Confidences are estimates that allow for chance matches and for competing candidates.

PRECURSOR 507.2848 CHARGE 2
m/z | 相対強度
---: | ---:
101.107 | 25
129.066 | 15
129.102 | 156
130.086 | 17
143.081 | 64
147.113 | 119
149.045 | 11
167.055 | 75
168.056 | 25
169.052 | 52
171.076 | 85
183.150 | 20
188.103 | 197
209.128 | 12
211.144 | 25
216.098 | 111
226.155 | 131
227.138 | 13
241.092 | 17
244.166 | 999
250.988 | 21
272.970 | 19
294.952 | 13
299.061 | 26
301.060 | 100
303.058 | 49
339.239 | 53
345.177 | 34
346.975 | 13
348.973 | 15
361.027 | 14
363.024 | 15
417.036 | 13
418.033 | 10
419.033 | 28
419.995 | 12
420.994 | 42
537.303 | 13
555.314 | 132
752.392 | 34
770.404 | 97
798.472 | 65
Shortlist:
* NTPLKTDPK [probable, 90%]
PTMs: none | Precursor mass error: -0.3 ppm | Share of listed intensity explained: 75% | Residues whose order the peaks leave open: N1-T2, P3-D7
Annotation: y1 (147.113), y2 (244.166), y7 (798.472), b2 (216.098), b7 (770.404), y1-18 (129.102), y1-17 (130.086), y2-18 (226.155), y2-17 (227.138), b5-17 (537.303), b7-18 (752.392), a2 (188.103), PL-28 internal (183.150), PL internal (211.144), PLK internal (339.239), KTD internal (345.177), PLKTD internal (555.314), imm K (101.107)

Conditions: The sample material stems from Xenopus laevis. Chromatin isolated, run 1 cm on 5-20% gradient gel, cut into 10 bands, in-gel trypsin digestion, nano LC-MS/MS 30 min gradient on Orbitrap Fusion Lumos, data-dependent acquisition. Experimental condition: material: egg extract replicating chromatin; fraction: band 05. The protein sample was treated with trypsin for digestion. Data were collected on Orbitrap Fusion Lumos.